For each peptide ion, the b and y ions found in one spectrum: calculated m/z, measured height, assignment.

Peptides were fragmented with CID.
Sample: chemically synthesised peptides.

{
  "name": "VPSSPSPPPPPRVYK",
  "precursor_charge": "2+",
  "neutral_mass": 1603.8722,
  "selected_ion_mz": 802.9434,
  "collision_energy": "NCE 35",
  "masses": [284.160, 371.193, 409.245, 428.756, 468.245, 477.282, 525.808, 555.277, 565.346, 569.324, 598.825, 617.851, 648.359, 652.330, 661.367, 662.398, 704.883, 729.891, 749.383, 753.409, 759.451, 846.436, 856.504, 943.488, 953.557, 1040.541, 1050.609, 1137.641, 1196.642, 1234.694, 1295.711, 1321.726, 1408.758, 1458.774],
  "heights": [2, 9, 1, 9, 2, 6, 52, 27, 2, 6, 4, 18, 4, 8, 22, 7, 22, 11, 10, 61, 23, 5, 23, 1, 33, 1, 100, 13, 3, 45, 4, 4, 12, 3],
  "label": ["b3", "b4", "y3", "y7(2+)", "b5", "y8(2+)", "y9(2+)", "b6", "y4", "y10(2+)", "b12(2+)", "y11(2+)", "b13(2+)", "b7", "y12(2+)", "y5", "y13(2+)", "b14(2+)", "b8", "y14(2+)", "y6", "b9", "y7", "b10", "y8", "b11", "y9", "y10", "b12", "y11", "b13", "y12", "y13", "b14"]
}

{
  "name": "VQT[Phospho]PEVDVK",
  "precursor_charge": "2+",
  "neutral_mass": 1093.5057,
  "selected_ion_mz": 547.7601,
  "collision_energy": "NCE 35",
  "masses": [228.134, 246.181, 295.163, 343.690, 361.208, 409.148, 434.197, 460.277, 498.226, 589.319, 635.244, 686.372, 734.312, 849.339, 867.386, 948.407],
  "heights": [43, 55, 2, 2, 15, 42, 3, 10, 95, 4, 6, 100, 6, 66, 54, 4],
  "label": ["b2", "y2", "y5(2+)", "y6(2+)", "y3", "b3", "y7(2+)", "y4", "y8(2+)", "y5", "b5", "y6", "b6", "b7", "y7", "b8"]
}

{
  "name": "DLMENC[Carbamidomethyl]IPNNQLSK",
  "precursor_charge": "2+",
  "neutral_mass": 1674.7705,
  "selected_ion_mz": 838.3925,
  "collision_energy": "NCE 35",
  "masses": [347.229, 475.287, 489.201, 589.330, 603.244, 658.817, 703.373, 724.337, 763.275, 780.879, 800.426, 876.359, 913.510, 1073.541, 1187.584, 1316.626, 1329.556, 1442.640, 1529.672],
  "heights": [2, 1, 1, 1, 2, 3, 2, 12, 6, 4, 100, 31, 9, 5, 7, 2, 2, 4, 2],
  "label": ["y3", "y4", "b4", "y5", "b5", "y11(2+)", "y6", "y12(2+)", "b6", "y13(2+)", "y7", "b7", "y8", "y9", "y10", "y11", "b11", "b12", "b13"]
}

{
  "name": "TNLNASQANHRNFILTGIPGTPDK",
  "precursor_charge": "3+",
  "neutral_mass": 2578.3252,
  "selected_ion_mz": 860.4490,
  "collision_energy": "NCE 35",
  "masses": [262.140, 329.182, 359.193, 392.714, 443.225, 460.240, 499.779, 514.262, 517.262, 526.249, 556.322, 601.294, 604.300, 614.314, 629.856, 661.321, 727.398, 729.353, 734.856, 764.928, 784.420, 791.398, 800.390, 833.457, 847.940, 885.468, 890.479, 898.464, 914.433, 925.997, 926.974, 983.516, 990.026, 998.552, 1032.043, 1033.542, 1051.492, 1060.553, 1069.061, 1111.077, 1111.636, 1126.083, 1159.604, 1182.625, 1207.593, 1217.117, 1239.646, 1258.704, 1321.636, 1372.747, 1468.704],
  "heights": [4, 4, 19, 4, 7, 5, 4, 10, 2, 4, 9, 14, 10, 77, 3, 18, 14, 19, 37, 30, 34, 99, 16, 56, 100, 29, 18, 21, 7, 30, 56, 52, 14, 54, 7, 59, 14, 23, 18, 25, 44, 64, 15, 22, 5, 20, 7, 5, 3, 7, 1],
  "label": ["y2", "b3", "y3", "y8(2+)", "b4", "y4", "y10(2+)", "b5", "y5", "b10(2+)", "y11(2+)", "b6", "b11(2+)", "y6", "y12(2+)", "b12(2+)", "y7", "b7", "b13(2+)", "y14(2+)", "y8", "b14(2+)", "b8", "y15(2+)", "b15(2+)", "y9", "y16(2+)", "b16(2+)", "b9", "y17(2+)", "b17(2+)", "b18(2+)", "y18(2+)", "y10", "b19(2+)", "y19(2+)", "b10", "b20(2+)", "y20(2+)", "b21(2+)", "y11", "y21(2+)", "b22(2+)", "y22(2+)", "b11", "b23(2+)", "y23(2+)", "y12", "b12", "y13", "b13"]
}

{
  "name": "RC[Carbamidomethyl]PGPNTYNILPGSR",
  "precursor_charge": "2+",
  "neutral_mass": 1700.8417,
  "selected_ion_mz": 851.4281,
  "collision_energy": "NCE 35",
  "masses": [317.139, 416.225, 471.213, 510.777, 529.309, 530.735, 568.266, 587.277, 616.325, 642.393, 643.819, 644.836, 682.309, 693.362, 720.856, 756.436, 764.372, 773.378, 783.357, 919.500, 946.420, 1020.547, 1060.463, 1134.590, 1173.547, 1231.643, 1286.631, 1288.664, 1385.717, 1440.705, 1527.737, 1545.748],
  "heights": [9, 31, 4, 4, 11, 6, 4, 9, 2, 9, 7, 4, 7, 9, 6, 13, 7, 17, 20, 11, 9, 11, 13, 4, 28, 9, 100, 7, 81, 4, 19, 33],
  "label": ["b2", "y4", "b4", "y9(2+)", "y5", "b9(2+)", "b5", "b10(2+)", "y11(2+)", "y6", "b11(2+)", "y12(2+)", "b6", "y13(2+)", "b13(2+)", "y7", "b14(2+)", "y14(2+)", "b7", "y8", "b8", "y9", "b9", "y10", "b10", "y11", "b11", "y12", "y13", "b13", "b14", "y14"]
}